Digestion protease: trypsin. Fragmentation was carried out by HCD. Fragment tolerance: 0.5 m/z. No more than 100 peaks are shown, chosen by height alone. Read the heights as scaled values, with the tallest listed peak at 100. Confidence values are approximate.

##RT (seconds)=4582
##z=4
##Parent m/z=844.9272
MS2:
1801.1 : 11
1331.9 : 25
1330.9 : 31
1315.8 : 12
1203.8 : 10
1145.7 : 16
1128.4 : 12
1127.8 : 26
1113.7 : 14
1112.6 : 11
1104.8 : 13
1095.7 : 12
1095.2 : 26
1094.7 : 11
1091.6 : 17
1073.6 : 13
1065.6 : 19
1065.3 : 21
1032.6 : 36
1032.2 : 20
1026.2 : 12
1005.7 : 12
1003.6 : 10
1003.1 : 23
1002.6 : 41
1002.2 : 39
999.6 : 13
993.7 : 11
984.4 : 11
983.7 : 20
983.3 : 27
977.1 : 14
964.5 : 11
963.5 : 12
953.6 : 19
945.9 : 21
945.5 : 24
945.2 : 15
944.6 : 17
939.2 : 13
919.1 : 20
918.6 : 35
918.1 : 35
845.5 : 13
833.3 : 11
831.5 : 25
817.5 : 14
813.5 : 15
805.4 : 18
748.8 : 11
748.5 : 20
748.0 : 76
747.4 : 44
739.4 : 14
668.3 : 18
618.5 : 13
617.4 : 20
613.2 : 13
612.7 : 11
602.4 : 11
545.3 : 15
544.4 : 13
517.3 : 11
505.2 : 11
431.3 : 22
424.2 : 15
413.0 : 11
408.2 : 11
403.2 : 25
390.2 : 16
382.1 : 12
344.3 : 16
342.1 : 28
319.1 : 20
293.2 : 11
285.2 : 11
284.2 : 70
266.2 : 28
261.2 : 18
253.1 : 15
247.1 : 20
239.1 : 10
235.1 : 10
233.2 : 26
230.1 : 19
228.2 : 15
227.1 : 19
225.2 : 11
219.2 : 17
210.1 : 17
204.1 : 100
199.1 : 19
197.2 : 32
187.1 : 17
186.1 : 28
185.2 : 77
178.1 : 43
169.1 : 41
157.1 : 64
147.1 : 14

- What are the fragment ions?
  y1 = 147.1 | y2 = 204.1 | y3 = 319.1 | y4 = 390.2 | y6 = 617.4 | y8 = 817.5 | y12 = 1330.9 | y16++ = 918.1 | y17++ = 953.6 | y18++ = 1002.2 | y20++ = 1094.7 | y27+++ = 1032.2 | b2 = 185.2 | b3 = 284.2 | b4 = 431.3 | b5 = 544.4 | b3-H2O = 266.2 | a2 = 157.1 | y12 isotope = 1331.9

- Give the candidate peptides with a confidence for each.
  SPVFLYEDHTGKPAPEDYPLFRTVNIADGK
How sure: very high, 99%

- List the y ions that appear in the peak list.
  y1, y2, y3, y4, y6, y8, y12, y16, y17, y18, y20 and y27.

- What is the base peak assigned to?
  mz=204.1; ion=y2; description=the last 2 residues (GK), charge 1+